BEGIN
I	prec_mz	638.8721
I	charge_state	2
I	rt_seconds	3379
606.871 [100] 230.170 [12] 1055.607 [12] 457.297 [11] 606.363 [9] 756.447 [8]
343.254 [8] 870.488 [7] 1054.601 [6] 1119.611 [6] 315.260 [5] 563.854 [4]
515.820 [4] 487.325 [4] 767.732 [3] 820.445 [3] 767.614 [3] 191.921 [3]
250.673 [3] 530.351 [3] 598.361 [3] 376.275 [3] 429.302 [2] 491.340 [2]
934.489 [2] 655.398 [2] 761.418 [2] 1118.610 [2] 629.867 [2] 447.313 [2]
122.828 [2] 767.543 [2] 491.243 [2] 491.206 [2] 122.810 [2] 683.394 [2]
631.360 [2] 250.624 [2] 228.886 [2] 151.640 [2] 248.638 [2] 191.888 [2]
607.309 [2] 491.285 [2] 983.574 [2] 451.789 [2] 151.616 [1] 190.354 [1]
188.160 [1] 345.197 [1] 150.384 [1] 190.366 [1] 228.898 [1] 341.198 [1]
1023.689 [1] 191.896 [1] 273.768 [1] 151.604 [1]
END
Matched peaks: intact tag 230.17, a1 315.26, b1 343.25, y1 376.28, a2 429.30, y2 447.31, b2 457.30, y3-64 530.35, prec-64(2+) 606.87, prec-18(2+) 629.87, a4 655.40, b4 683.39, y5-64 756.45, y5 820.45, y6-64 870.49, y6 934.49
Best match: (tmt)-LNPEM(ox)AK(tmt)
P(correct): 90%
Modified residues: a TMT 6/10/11-plex tag on the N-terminus, oxidation on M5 and a TMT 6/10/11-plex tag on K7
Chemical formula: C50[13C]8H99N11[15N]2O16S
Error: +2.7 ppm
Matched intensity: 61%
Bonds covered: 5 of 6
Order not fixed by the main ion series: P3-E4

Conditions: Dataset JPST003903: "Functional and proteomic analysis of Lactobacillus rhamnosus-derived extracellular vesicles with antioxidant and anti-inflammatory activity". The sample derives from Lacticaseibacillus rhamnosus. Digestion protease: trypsin. The method of fragmentation was HCD.